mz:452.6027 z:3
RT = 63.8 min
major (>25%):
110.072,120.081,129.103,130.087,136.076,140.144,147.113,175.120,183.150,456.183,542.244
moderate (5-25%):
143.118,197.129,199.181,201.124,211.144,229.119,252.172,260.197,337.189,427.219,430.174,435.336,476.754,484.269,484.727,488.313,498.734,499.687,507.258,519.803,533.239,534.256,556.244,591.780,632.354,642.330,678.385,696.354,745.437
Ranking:
1) YEHLVLLDLLK (about even)
2) YEHIVLLDLLK (about even)
I/L variants: identical fragment masses.
Observed mass: 1354.786 Da
Fragment assignments for the first candidate: 129.10 y1-H2O, 130.09 y1-NH3, 147.11 y1, 136.08 immonium Y, 110.07 immonium H, 430.17 b3, 260.20 y2, 488.31 y4, 642.33 b5

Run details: Digestion was done with trypsin. MS2 fragmentation method: HCD.